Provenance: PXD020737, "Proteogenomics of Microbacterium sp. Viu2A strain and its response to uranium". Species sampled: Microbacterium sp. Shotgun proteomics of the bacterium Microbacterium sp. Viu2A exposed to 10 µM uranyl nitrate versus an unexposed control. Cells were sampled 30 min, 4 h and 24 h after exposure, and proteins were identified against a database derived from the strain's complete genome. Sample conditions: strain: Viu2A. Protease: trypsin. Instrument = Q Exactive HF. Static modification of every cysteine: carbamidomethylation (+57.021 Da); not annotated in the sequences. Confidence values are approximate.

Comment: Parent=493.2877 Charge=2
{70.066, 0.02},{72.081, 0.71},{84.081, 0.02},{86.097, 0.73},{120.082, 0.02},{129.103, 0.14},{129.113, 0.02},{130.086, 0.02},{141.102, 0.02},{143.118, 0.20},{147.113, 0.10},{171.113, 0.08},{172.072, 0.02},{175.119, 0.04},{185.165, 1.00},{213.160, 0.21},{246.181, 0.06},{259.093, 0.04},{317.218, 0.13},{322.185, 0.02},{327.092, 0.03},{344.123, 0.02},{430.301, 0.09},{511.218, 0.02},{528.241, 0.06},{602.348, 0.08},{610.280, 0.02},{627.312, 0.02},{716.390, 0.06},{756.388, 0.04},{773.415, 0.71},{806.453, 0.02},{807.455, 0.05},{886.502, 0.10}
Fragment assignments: 147.11: y(1) +K | 246.18: y(2) +V | 317.22: y(3) +A | 430.30: y(4) +I | 602.35: y(6) +GD | 716.39: y(7) +N | 773.42: y(8) +G | 886.50: y(9) +L | 213.16: b(2) +VL | 129.10: y(1)-H2O | 130.09: y(1)-NH3 | 756.39: y(8)-NH3 | 185.17: a(2) | 143.12: internal-LG-CO | 171.11: internal-LG | 172.07: internal-GN | 72.08: imm. V | 84.08: imm. K-NH3 | 86.10: imm. L/I
Likeliest peptide: VLGNGDIAVK
Est. probability: 0.99
Modifications: none
Chemical formula: C43H76N12O14
Share of listed intensity explained: 91%
Backbone bonds with an ion: 8 of 9
From protein: 50S ribosomal protein L15 (rplO, A0ACD4B4E9)
Observed mass: 984.561 Da